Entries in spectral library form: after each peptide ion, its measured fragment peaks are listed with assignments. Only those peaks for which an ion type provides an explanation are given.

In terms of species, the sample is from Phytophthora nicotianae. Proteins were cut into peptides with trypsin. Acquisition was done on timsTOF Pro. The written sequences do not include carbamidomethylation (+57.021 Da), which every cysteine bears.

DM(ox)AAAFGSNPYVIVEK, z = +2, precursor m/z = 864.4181
1) m=334.105 i=7 [b3]
2) m=360.190 i=5 [int PYV]
3) m=405.147 i=4 [b4]
4) m=458.173 i=3 [b5-H2O]
5) m=476.180 i=13 [b5]
6) m=488.306 i=6 [y4]
7) m=623.251 i=22 [b6]
8) m=680.267 i=5 [b7]
9) m=847.492 i=15 [y7]
10) m=881.346 i=5 [b9]
11) m=961.533 i=7 [y8]
12) m=1048.574 i=6 [y9]
13) m=1105.590 i=20 [y10]
14) m=1240.522 i=2 [b12]
15) m=1252.651 i=21 [y11]
16) m=1727.834 i=100 [precursor]
Confidence in the match: 99%

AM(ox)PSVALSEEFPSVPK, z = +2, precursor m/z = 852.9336
1) m=244.164 i=2 [y2]
2) m=355.198 i=1 [int PSVA]
3) m=403.164 i=1 [b4]
4) m=468.288 i=2 [int PSVAL]
5) m=484.224 i=4 [b5-H2O]
6) m=502.239 i=3 [b5]
7) m=527.325 i=6 [y5]
8) m=555.273 i=1 [b6-H2O]
9) m=573.281 i=5 [b6]
10) m=622.360 i=1 [b7-CH4SO]
11) m=668.343 i=2 [b7-H2O]
12) m=674.389 i=5 [y6]
13) m=686.356 i=7 [b7]
14) m=773.389 i=2 [b8]
15) m=803.435 i=3 [y7]
16) m=884.428 i=1 [b9-H2O]
17) m=902.440 i=2 [b9]
18) m=932.479 i=8 [y8]
19) m=1019.510 i=17 [y9]
20) m=1031.488 i=2 [b10]
21) m=1132.590 i=13 [y10]
22) m=1178.529 i=2 [b11]
23) m=1203.636 i=17 [y11]
24) m=1302.704 i=4 [y12]
25) m=1468.768 i=6 [y14-H2O]
26) m=1486.784 i=100 [y14]
27) m=1704.861 i=57 [precursor]
Confidence in the match: 99%